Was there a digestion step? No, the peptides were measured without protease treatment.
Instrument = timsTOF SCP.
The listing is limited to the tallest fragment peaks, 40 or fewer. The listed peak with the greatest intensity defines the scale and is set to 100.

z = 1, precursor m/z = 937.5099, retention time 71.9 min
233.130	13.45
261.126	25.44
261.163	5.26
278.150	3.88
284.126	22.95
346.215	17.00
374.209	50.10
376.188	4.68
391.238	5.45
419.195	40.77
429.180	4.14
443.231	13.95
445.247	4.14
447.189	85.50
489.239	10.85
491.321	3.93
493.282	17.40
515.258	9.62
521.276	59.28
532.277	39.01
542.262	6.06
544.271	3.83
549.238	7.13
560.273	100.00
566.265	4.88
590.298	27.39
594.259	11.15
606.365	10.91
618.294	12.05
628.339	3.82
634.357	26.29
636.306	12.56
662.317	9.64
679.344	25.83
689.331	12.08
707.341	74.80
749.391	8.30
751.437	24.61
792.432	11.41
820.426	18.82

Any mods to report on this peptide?
Modifications to report: none.

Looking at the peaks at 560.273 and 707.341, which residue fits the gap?
For a gap of 147.068, the match is phenylalanine (F), with residue mass 147.068.

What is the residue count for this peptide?
Number of residues: 8.

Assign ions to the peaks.
y4: 491.32
y6 +PY: 751.44
b3 +DAP: 284.13
b4 +Y: 447.19
b5 +I: 560.27
b6 +F: 707.34
b7 +I: 820.43
b4-18: 429.18
b5-18: 542.26
b6-18: 689.33
a4: 419.20
a5: 532.28
a6: 679.34
a7: 792.43
PY-28 internal: 233.13
PY internal: 261.13
IF internal: 261.16
PYI internal: 374.21
APYI internal: 445.25
PYIF internal: 521.28
PYIFI internal: 634.36

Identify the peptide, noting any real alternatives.
DAPYIFIV
Chance of being right: 99%

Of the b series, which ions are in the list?
b3, b4, b5, b6 and b7.